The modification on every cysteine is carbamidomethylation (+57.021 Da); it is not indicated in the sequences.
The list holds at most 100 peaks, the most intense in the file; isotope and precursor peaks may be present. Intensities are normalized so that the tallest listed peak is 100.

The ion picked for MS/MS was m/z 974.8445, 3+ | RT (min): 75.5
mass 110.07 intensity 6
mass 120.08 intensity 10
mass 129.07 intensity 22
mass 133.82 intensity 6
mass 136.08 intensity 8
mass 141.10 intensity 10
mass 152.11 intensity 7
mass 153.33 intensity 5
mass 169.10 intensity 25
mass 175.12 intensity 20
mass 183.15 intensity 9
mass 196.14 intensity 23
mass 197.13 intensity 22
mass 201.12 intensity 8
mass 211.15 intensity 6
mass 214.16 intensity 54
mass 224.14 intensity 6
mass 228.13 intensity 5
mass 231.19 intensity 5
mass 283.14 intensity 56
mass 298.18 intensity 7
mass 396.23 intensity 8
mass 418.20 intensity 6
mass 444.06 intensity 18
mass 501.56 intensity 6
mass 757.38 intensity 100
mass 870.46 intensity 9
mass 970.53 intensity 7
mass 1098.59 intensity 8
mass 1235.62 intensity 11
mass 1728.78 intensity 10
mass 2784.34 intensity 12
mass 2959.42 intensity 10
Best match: QIPANLSPLLFDQSYHEVIPIEAGDR [0.60]
Neutral mass: 2921.512 Da
Marked peaks: {"110.07": "immonium H", "120.08": "immonium F", "129.07": "internal-AG", "136.08": "immonium Y", "141.10": "internal-PA-CO", "169.10": "internal-PA", "175.12": "y1", "201.12": "internal-LS", "214.16": "a2", "224.14": "b2-H2O", "228.13": "internal-NL", "283.14": "internal-PAN", "298.18": "internal-LSP", "418.20": "y4", "757.38": "y7", "870.46": "y8", "1098.59": "y10", "1235.62": "y11", "1728.78": "y15"}

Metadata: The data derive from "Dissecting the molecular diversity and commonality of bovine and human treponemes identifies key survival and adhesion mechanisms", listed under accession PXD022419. Recorded for this sample: material: cell pellet. Proteolysis: trypsin. Note that the instrument was Q Exactive.